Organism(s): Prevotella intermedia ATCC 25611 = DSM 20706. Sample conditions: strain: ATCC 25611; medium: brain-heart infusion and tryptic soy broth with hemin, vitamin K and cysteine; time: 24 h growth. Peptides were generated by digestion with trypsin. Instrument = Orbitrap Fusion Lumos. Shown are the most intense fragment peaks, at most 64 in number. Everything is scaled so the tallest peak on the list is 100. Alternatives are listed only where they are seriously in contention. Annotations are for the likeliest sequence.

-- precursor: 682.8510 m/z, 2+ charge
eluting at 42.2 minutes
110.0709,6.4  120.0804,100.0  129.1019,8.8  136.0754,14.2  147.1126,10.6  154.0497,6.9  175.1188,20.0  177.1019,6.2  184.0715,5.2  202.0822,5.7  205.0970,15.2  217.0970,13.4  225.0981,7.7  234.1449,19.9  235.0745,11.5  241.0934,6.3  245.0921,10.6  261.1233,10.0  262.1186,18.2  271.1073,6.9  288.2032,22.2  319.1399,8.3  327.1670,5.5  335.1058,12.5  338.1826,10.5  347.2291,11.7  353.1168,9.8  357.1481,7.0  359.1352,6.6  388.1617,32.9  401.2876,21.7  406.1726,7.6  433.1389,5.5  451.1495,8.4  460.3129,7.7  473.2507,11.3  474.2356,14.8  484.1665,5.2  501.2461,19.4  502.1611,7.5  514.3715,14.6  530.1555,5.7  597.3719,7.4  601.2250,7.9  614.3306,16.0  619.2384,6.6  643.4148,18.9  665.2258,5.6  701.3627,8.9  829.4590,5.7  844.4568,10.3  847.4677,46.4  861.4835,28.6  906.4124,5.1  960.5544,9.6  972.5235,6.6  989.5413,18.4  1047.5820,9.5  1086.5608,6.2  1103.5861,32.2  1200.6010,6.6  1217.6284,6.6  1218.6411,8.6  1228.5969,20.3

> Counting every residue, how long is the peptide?
Residue count: 10.

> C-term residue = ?
That is arginine (R).

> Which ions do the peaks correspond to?
175.1188 (y1 +R) | 288.2032 (y2 +I) | 401.2876 (y3 +I) | 514.3715 (y4 +I) | 643.4148 (y5 +E) | 861.4835 (y6 +W[Dioxidation]) | 989.5413 (y7 +Q) | 1103.5861 (y8 +N) | 1217.6284 (y9 +N) | 262.1186 (b2 +FN) | 844.4568 (y6-NH3) | 972.5235 (y7-NH3) | 1086.5608 (y8-NH3) | 1200.6010 (y9-NH3) | 245.0921 (b2-NH3) | 359.1352 (b3-NH3) | 120.0804 (Imm-F) | 1218.6411 (y9 iso1)

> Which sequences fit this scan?
FNNQW[Dioxidation]EIIIR (0.90)